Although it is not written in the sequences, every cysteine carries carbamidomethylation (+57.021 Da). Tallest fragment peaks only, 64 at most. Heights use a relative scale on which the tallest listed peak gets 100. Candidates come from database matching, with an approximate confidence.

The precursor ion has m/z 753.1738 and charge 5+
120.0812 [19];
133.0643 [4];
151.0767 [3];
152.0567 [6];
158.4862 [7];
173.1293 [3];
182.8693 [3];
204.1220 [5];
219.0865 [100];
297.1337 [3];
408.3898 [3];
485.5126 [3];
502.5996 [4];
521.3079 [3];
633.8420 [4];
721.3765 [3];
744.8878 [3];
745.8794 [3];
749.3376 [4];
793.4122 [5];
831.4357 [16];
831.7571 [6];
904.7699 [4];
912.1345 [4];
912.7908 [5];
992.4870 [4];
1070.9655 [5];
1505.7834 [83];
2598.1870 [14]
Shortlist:
  HTAIDGGTFQNEITDRNVMGVPAVFVNGKEFGQGR (confidence 0.60)
Peak identities: 992.4870 is y9, 1505.7834 is y14, 502.5996 is y14^3, 831.4357 is y16^2 +GV, 721.3765 is y20^3, 793.4122 is y22^3 +TD, 912.1345 is y25^3 +NEI, 744.8878 is y14-NH3^2, 120.0812 is F immonium

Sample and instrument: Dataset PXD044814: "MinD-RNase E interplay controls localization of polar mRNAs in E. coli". Sample species: Escherichia coli. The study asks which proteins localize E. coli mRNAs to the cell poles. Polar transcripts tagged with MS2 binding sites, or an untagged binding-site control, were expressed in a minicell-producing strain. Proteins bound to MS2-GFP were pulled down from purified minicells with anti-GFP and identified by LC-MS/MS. Experimental condition: strain: chi1488 (minicell-producing); material: minicells (cell poles); extract: anti-GFP pull-down of MS2-GFP-bound RNA, on-bead tryptic digest. Digestion: trypsin. What were the spectra measured on? Q Exactive Plus. Charge deconvolution was applied to those fragments whose charge was readable.